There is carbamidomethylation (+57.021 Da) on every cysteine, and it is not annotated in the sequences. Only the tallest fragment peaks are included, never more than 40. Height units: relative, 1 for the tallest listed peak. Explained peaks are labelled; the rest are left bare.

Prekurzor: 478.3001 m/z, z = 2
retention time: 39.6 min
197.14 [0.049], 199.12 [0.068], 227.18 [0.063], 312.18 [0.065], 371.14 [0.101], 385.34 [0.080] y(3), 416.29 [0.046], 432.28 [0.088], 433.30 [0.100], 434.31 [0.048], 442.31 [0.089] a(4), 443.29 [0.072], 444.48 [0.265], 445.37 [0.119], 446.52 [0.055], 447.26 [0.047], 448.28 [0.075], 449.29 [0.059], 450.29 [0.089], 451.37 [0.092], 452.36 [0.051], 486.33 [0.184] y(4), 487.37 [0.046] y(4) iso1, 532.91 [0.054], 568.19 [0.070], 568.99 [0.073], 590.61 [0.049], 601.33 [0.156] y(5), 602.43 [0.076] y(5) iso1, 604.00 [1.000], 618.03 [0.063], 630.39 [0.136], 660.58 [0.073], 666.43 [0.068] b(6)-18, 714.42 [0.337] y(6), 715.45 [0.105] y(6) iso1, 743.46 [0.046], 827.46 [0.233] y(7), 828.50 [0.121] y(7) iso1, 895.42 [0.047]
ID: KLLDTLPR
Confidence: 99%
Other contenders: -
PTMs: none
Molecular formula: C43H78N12O12
Calculated monoisotopic mass: 954.5862 Da
Mass error: -0.6 ppm
Matched intensity: 32%
Cleavages seen: 5 of 7
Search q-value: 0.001
Source protein: Methyltransferase type 11 domain-containing protein (TCDM_07419, V5AUM3)
Organism: Trypanosoma cruzi
Precursor neutral mass: 954.586 Da

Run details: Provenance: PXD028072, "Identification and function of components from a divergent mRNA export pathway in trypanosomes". The specimen is from Trypanosoma cruzi Dm28c. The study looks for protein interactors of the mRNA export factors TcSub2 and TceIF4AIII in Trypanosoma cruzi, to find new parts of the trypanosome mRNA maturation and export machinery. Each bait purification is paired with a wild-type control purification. Conditions of this sample: strain: Dm28c; genotype: wild type. The protease here was trypsin. Instrument for these spectra: LTQ Orbitrap XL ETD. Fragment m/z values are accurate only to about 0.5.